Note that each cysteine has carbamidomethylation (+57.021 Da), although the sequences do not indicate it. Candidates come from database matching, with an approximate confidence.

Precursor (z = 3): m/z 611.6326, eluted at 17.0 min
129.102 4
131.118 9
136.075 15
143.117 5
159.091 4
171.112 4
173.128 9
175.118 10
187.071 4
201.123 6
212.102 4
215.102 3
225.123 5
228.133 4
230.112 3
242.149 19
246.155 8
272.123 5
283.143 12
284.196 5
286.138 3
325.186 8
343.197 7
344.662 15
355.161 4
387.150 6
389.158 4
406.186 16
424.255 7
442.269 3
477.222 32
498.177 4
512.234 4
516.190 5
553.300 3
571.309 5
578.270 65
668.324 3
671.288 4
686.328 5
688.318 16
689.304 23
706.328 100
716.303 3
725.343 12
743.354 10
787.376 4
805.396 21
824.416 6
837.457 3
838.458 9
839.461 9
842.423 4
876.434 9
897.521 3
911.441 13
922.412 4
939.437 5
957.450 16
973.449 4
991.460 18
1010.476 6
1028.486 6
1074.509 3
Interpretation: LQTVEDGVDAVQTACAR (secure)
PTMs: only the fixed ones
Chemical formula: C74H125N23O29S
Precursor error: +1.4 ppm
Explained intensity: 81%
Bond coverage: 15 of 16
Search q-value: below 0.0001
Precursor neutral mass: 1831.876 Da
Ion assignments:
mz,ion
175.118,y1 +R
246.155,y2 +A
406.186,y3 +C
477.222,y4 +A
578.270,y5 +T
706.328,y6 +Q
805.396,y7 +V
876.434,y8 +A
991.460,y9 +D
242.149,b2 +LQ
343.197,b3 +T
442.269,b4 +V
571.309,b5 +E
686.328,b6 +D
743.354,b7 +G
842.423,b8 +V
957.450,b9 +D
1028.486,b10 +A
389.158,y3-NH3
688.318,y6-H2O
689.304,y6-NH3
344.662,y6-H2O++
973.449,y9-H2O
225.123,b2-NH3
325.186,b3-H2O
424.255,b4-H2O
553.300,b5-H2O
668.324,b6-H2O
725.343,b7-H2O
824.416,b8-H2O
939.437,b9-H2O
1010.476,b10-H2O
143.117,AV-CO internal
171.112,AV internal
173.128,TV-CO internal
187.071,DA internal
201.123,TV internal
212.102,QT-H2O internal
215.102,VD internal
228.133,VQ internal
230.112,QT internal
272.123,DGV internal
286.138,VDA internal
387.150,DGVD internal

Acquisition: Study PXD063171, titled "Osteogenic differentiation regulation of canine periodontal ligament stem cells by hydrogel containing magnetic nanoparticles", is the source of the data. Sample: Canis lupus lupus. The sample: material: periodontal ligament stem cells. Protease: trypsin. The experiment used Q Exactive as its mass spectrometer.